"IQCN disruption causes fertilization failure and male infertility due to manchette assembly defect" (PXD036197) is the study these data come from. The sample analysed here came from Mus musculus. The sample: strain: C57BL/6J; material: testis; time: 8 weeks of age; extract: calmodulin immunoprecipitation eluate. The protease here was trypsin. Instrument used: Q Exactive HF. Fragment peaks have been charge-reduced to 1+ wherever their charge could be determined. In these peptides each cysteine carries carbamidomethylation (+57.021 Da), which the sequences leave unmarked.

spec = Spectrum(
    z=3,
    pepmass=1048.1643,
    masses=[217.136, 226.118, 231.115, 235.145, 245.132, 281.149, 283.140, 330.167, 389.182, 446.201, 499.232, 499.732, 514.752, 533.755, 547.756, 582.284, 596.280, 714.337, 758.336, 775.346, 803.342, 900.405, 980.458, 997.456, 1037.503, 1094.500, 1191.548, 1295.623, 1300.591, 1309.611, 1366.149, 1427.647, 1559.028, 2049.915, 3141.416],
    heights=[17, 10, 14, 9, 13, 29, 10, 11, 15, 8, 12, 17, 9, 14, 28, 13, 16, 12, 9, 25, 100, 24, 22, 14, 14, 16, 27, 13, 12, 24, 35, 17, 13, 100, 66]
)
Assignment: YGPQYGHPPPPPPPPDYGPHADSPVLMVY
Match confidence: 0.90
Other contenders: -
Chemical formula: C149H204N34O40S; Error: +0.5 ppm; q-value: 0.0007; Species: Mus musculus; Termini: one end was not made by the enzyme
Peaks accounted for: 217.136 = internal LM-28, 226.118 = internal PQ, 231.115 = internal MV, 245.132 = internal LM, 281.149 = y2, 283.140 = internal GPQ, 389.182 = internal PQY, 446.201 = b4, 499.232 = b9(2+), 547.756 = b10(2+), 596.280 = b11(2+), 775.346 = a7, 803.342 = b7, 900.405 = b8, 997.456 = b9, 1094.500 = b10, 1191.548 = b11, 1300.591 = b25-18(2+), 1309.611 = b25(2+), 1366.149 = b26(2+)